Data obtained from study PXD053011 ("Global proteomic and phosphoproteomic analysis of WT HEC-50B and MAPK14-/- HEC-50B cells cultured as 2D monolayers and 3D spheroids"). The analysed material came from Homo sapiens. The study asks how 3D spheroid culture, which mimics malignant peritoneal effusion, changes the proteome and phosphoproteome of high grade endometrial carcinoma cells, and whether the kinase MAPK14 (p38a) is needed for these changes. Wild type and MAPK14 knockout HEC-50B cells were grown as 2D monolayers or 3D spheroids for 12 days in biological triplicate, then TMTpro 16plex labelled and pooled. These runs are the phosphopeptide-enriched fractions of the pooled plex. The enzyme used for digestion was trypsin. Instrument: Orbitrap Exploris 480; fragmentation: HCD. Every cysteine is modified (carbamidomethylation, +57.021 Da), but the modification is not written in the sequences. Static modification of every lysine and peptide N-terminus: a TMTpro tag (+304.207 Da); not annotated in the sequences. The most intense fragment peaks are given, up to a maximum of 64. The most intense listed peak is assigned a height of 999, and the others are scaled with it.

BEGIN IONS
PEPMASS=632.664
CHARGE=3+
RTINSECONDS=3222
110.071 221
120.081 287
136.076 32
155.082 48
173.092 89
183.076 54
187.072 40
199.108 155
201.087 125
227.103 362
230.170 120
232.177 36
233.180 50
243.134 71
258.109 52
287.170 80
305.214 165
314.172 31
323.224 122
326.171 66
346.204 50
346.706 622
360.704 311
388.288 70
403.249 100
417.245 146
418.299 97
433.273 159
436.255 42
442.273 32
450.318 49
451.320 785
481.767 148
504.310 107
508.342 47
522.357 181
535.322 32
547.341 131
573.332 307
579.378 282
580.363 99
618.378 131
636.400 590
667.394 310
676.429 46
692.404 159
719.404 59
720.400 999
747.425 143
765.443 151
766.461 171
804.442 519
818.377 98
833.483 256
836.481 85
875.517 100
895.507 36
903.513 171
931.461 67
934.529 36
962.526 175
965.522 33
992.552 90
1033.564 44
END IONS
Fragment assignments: 720.40 (b4-H3PO4); 451.32 (y1); 636.40 (y4); 573.33 (b3-H3PO4); 120.08 (immonium F); 579.38 (y3); 833.48 (b5-H3PO4); 522.36 (y2); 962.53 (b6-H3PO4); 305.21 (whole tag); 433.27 (b1); 765.44 (y5); 201.09 (int. EA); 504.31 (b2); 818.38 (b4); 173.09 (int. EA-CO); 836.48 (y6); 243.13 (int. LE); 931.46 (b5); 183.08 (int. EA-H2O); 258.11 (int. AEG); 1033.56 (b7-H3PO4); 187.07 (int. EG); 965.52 (y7); 314.17 (int. LEA)
Possible identities:
1) QAS[+79.9663]FLEAEGGAK (0.99)
Formula: C68[13C]14H133N16[15N]4O28P
Calculated monoisotopic mass: 1894.9687 Da
Matched intensity: 50%
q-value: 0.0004
Observed mass: 1894.970 Da